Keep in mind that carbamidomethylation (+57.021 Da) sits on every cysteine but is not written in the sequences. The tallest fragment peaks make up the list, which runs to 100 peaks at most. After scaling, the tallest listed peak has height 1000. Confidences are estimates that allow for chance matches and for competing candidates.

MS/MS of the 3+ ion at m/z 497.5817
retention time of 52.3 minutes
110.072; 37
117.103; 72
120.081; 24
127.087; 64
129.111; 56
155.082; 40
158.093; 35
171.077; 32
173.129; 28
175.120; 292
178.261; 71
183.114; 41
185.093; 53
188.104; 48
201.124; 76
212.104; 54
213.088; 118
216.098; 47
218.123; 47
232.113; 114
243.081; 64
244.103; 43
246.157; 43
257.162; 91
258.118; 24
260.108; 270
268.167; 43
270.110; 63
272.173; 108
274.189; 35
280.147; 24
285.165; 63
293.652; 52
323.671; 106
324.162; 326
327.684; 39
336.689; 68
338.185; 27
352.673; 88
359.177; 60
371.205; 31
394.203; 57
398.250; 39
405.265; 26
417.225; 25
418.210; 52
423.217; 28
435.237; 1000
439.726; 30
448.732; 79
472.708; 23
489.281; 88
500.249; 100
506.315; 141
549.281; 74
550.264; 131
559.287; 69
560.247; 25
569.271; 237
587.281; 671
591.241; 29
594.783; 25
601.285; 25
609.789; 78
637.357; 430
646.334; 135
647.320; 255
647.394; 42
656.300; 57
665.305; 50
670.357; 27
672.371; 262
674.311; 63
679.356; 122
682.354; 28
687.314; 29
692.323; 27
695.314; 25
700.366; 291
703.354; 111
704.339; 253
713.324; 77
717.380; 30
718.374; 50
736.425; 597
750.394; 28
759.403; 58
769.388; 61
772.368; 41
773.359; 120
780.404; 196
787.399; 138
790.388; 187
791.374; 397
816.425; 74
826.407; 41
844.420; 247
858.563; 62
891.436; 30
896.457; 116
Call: VRDESISGPN(+0.98)PYR [98%]
Theoretical neutral mass: 1489.7161 Da
Error: +4.8 ppm
Intensity explained: 55%
Peaks accounted for:
175.120: y1
338.185: y2
435.237: y3
218.123: y3++
550.264: y4
647.320: y5
324.162: y5++
704.339: y6
352.673: y6++
791.374: y7
371.205: b3
500.249: b4
587.281: b5
700.366: b6
787.399: b7
394.203: b7++
844.420: b8
158.093: y1-NH3
417.225: y3-H2O
418.210: y3-NH3
687.314: y6-NH3
773.359: y7-H2O
120.081: b2-NH3++
569.271: b5-H2O
682.354: b6-H2O
769.388: b7-H2O
826.407: b8-H2O
559.287: a5
672.371: a6
759.403: a7
816.425: a8
127.087: int. GP-CO
155.082: int. GP
173.129: int. SI-CO
183.114: int. SI-H2O
185.093: int. PN(+0.98)-CO
201.124: int. SI
213.088: int. PN(+0.98)
270.110: int. GPN(+0.98)

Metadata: This sample is of Rhizobium etli CFN 42 origin. Recorded for this sample: strain: CFN42; material: bacteroids from root nodules; setting: symbiosis with Phaseolus vulgaris; time: 18 days post-inoculation. Enzyme used for proteolysis: trypsin. Measured on LTQ (HCD).